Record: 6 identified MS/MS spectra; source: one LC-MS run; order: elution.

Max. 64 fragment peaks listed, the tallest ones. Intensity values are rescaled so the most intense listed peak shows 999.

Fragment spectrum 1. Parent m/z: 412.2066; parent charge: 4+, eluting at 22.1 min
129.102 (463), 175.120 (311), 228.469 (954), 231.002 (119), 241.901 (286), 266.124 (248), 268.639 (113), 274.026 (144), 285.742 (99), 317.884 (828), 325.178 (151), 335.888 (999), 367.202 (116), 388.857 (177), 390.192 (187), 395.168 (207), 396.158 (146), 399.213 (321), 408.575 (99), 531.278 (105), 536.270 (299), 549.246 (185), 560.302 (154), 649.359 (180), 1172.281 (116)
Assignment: HQEATETSLLHSHR
P(correct): 90%
Annotated peaks:
175.120	y1+
399.213	y3+
536.270	y4+
268.639	y4++
649.359	y5+
325.178	y5++
266.124	b2+
395.168	b3+
531.278	y9-H2O++
549.246	b5-H2O+

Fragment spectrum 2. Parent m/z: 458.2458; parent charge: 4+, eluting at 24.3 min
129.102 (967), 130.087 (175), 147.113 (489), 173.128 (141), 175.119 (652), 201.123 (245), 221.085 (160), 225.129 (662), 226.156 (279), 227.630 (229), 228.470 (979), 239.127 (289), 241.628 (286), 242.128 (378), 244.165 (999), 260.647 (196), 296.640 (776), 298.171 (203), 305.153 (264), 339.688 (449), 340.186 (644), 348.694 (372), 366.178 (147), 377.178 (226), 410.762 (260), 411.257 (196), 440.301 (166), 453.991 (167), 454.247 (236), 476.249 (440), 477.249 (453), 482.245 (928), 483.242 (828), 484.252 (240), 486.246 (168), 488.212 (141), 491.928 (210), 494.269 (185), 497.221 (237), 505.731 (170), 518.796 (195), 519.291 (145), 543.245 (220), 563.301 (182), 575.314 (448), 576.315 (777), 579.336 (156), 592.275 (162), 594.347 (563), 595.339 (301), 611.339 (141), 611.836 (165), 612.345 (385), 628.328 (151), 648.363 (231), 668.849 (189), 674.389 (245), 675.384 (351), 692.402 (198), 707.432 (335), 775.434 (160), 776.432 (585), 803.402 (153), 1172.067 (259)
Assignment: KDLHDANTDLIGRHPK
P(correct): 99%
Annotated peaks:
147.113	y1+
244.165	y2+
594.347	y5+
707.432	y6+
410.762	y7++
518.796	y9++
611.339	y11++
668.849	y12++
491.928	y13+++
494.269	b4+
305.153	b5++
505.731	b9++
129.102	y1-H2O+
130.087	y1-NH3+
226.156	y2-H2O+
340.186	b3-NH3+
477.249	b4-NH3+
239.127	b4-NH3++
592.275	b5-NH3+
296.640	b5-NH3++
497.221	b9-NH3++
453.991	precursor-NH3++++
366.178	int DLH
440.301	int LIGR
611.836	y11++ M+1

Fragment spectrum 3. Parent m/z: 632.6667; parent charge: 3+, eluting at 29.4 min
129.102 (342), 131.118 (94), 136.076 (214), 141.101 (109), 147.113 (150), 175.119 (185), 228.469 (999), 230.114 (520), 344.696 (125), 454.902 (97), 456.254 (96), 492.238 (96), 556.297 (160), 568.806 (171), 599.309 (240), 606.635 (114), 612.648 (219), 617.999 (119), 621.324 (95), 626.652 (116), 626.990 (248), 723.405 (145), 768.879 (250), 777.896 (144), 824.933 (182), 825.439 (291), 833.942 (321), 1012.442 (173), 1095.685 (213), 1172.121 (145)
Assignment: TQLQLDERSHPPRYR
P(correct): 90%
Annotated peaks:
175.119	y1+
344.696	y5++
825.439	y6+
599.309	y9++
833.942	y13++
556.297	y13+++
230.114	b2+
768.879	y12-NH3++
824.933	y13-H2O++
626.652	precursor-H2O+++
626.990	precursor-NH3+++
136.076	immonium Y

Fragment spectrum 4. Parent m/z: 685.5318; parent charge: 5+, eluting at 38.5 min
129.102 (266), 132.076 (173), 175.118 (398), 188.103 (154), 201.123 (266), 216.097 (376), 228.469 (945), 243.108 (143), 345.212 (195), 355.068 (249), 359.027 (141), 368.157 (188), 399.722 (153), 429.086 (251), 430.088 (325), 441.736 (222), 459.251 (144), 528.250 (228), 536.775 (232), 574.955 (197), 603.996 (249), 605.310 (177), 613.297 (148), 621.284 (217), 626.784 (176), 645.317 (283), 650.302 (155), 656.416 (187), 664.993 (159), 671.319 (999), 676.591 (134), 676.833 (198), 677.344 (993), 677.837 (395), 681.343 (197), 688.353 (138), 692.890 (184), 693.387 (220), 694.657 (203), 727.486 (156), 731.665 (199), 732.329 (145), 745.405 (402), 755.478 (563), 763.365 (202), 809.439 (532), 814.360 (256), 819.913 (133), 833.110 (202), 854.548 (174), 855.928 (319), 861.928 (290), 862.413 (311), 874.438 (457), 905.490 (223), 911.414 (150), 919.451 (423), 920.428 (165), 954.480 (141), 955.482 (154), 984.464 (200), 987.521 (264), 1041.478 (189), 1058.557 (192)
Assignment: LVRSVTVVEDDEDEDGDDLLHHHHVSGSRR
P(correct): 90%
Annotated peaks:
175.118	y1+
399.722	y7++
536.775	y9++
605.310	y10++
861.928	y15++
574.955	y15+++
919.451	y16++
613.297	y16+++
1041.478	y18++
694.657	y18+++
814.360	y21+++
656.416	b6+
755.478	b7+
854.548	b8+
459.251	y8-H2O++
727.486	a7+
Further peaks fit a co-eluting peptide: QGGAALEGSALANGR/2 at m/z 686.35, with b3+ 243.108, y9+ 874.438, b11+ 955.482, y10+ 987.521, y11+ 1058.557

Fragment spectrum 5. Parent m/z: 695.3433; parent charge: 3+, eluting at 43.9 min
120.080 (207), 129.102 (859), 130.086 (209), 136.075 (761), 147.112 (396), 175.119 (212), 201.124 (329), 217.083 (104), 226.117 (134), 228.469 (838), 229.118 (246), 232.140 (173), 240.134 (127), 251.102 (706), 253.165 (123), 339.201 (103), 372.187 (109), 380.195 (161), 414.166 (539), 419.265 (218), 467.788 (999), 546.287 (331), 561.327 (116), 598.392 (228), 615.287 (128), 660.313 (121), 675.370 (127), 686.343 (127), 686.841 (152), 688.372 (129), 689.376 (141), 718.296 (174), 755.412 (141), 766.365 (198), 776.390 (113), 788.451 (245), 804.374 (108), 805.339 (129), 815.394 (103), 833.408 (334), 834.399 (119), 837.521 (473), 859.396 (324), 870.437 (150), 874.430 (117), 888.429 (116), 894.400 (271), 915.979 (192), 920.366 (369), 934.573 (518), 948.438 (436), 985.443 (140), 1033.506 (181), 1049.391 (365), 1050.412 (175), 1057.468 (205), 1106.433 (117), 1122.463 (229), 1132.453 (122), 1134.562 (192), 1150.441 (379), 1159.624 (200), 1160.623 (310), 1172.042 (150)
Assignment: RESESESDETPPAAPQLIK
P(correct): 90%
Annotated peaks:
147.112	y1+
598.392	y5+
837.521	y8+
419.265	y8++
934.573	y9+
467.788	y9++
718.296	b6+
805.339	b7+
920.366	b8+
1049.391	b9+
1150.441	b10+
129.102	y1-H2O+
130.086	y1-NH3+
1132.453	b10-H2O+
240.134	int PAA
339.201	int PQL

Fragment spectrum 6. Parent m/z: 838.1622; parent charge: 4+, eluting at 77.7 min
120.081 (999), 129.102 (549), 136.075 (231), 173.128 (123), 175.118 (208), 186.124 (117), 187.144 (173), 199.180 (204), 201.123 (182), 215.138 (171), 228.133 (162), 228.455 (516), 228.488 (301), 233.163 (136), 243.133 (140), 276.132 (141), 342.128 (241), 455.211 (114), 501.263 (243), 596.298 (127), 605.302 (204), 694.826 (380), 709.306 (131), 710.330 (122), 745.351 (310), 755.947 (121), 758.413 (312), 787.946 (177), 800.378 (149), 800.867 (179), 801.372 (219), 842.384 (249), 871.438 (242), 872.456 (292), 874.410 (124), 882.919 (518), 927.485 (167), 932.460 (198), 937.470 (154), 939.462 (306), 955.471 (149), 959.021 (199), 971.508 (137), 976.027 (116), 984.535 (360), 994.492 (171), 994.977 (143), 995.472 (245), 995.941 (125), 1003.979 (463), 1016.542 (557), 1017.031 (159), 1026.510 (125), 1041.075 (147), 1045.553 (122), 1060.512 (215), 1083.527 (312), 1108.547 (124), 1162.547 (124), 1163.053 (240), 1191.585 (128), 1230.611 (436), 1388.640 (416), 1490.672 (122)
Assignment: GKSEVPEDLAGFIELFQTPSHTKESMTNEK
P(correct): 90%
Annotated peaks:
709.306	y6+
1388.640	y12+
694.826	y12++
745.351	y13++
882.919	y15++
939.462	y16++
1003.979	y17++
1060.512	y18++
1162.547	y20++
186.124	b2+
501.263	b5+
842.384	b8+
955.471	b9+
1026.510	b10+
1083.527	b11+
1230.611	b12+
129.102	y1-H2O+
800.378	y14-H2O++
800.867	y14-NH3++
874.410	y15-NH3++
994.977	y17-H2O++
995.472	y17-NH3++
710.330	b7-NH3+
937.470	b9-H2O+
215.138	int IE-CO
243.133	int IE
276.132	int FQ
342.128	int PED
455.211	int EVPE
120.081	immonium F
801.372	y14-NH3++ M+1
1163.053	y20++ M+1

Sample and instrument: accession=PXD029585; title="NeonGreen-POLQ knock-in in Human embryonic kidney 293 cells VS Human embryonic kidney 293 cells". Sample source (organism): Homo sapiens. Experimental condition: strain: HEK-293T; material: nuclear extract; extract: mNeonGreen-Trap immunoprecipitation. Cleavage enzyme: trypsin. Instrument: Orbitrap Exploris 480, HCD.